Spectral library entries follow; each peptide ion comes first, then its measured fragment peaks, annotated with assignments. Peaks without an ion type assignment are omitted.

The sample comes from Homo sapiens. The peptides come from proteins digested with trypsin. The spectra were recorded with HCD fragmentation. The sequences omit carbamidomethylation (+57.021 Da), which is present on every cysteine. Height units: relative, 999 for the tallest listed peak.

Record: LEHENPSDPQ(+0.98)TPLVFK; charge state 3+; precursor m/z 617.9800
623.276 [999] [b5] 930.530 [816] [y8] 465.768 [739] [y8^2] 603.386 [560] [y5]
704.437 [513] [y6] 922.391 [495] [b8] 833.471 [253] [y7] 509.239 [247] [b4]
147.113 [223] [y1] 328.149 [218] [internal PQ(+0.98)T] 395.179 [212] [b7-H2O^2] 456.762 [208] [y8-H2O^2]
380.192 [201] [b3] 129.103 [199] [y1-H2O] 277.155 [195] [y2-NH3] 294.182 [176] [y2]
452.694 [171] [b8-H2O^2] 300.117 [168] [internal PSD] 393.249 [156] [y3] 606.253 [134] [b5-NH3]
282.109 [133] [internal PSD-H2O] 120.081 [122] [immonium F] 215.139 [114] [a2] 130.087 [73] [y1-NH3]
904.381 [69] [b8-H2O] 310.212 [65] [internal PLV] 905.360 [62] [b8-NH3] 815.462 [57] [y7-H2O]
807.354 [57] [b7] 538.284 [56] [internal PQ(+0.98)TPL] 461.697 [56] [b8^2] 605.263 [55] [b5-H2O]
Match confidence: 0.99

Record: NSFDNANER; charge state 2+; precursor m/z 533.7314
718.311 [999] [y6] 865.380 [728] [y7] 174.087 [430] [a2] 603.284 [427] [y5]
202.082 [371] [b2] 120.081 [365] [immonium F] 418.203 [247] [y3] 489.241 [220] [y4]
349.150 [148] [b3] 175.119 [143] [y1] 332.124 [56] [b3-NH3] 304.161 [56] [y2]
525.223 [56] [precursor-NH3^2] 331.140 [54] [b3-H2O] 952.407 [52] [y8] 701.285 [47] [y6-NH3]
401.177 [37] [y3-NH3] 184.072 [37] [b2-H2O] 433.192 [36] [y7^2]
Match confidence: 0.99